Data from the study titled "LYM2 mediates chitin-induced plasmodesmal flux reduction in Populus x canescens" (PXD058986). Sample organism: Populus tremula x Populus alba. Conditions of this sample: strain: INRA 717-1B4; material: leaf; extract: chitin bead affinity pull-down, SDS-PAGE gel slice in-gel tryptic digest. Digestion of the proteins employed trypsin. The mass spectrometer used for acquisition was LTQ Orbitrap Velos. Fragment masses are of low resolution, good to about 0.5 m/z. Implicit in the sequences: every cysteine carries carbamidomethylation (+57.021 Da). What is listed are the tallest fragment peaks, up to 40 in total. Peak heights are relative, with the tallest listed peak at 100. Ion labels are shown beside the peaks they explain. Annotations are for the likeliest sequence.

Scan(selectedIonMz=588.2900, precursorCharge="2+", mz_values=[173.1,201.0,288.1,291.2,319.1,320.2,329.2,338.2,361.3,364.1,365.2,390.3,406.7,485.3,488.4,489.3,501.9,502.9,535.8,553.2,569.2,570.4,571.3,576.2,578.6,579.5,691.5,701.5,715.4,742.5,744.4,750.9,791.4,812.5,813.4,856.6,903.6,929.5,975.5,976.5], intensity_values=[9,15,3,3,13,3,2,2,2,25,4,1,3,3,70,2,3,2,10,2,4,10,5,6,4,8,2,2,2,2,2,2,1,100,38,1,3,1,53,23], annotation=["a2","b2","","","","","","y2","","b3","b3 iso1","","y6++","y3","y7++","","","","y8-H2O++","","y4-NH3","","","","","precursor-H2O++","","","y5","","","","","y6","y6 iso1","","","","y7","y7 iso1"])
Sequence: SIYPETFYR
Match confidence: 99%
Calculated monoisotopic mass: 1174.5659 Da
Residues whose order the peaks leave open: S1-I2, E5-T6, Y8-R9